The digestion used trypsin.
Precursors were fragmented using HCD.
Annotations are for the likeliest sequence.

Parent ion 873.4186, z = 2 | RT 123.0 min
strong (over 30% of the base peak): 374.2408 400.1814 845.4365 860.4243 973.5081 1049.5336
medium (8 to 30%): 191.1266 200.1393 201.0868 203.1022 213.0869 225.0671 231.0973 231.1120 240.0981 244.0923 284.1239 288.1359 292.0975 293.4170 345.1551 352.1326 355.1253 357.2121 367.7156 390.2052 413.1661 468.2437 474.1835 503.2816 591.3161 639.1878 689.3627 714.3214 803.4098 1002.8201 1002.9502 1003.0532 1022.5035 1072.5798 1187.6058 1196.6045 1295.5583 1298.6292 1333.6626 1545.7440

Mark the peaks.
y_7	860.42
y_8	973.51
y_3	374.24
y_9	1072.58
b_3-H2O	284.12
b_2	201.09
int ET	231.10
y_4	503.28
int QD	244.09
int TEQD	474.18
y_13	1545.74
y_3-NH3	357.21
y_5	689.36
b_4-H2O	413.17
y_6	803.41
y_11-NH3	1298.63
y_10	1187.61
int ET-H2O	213.09
int ET-CO	203.10

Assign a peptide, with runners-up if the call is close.
  AETEQDVLGNWENLK (99%)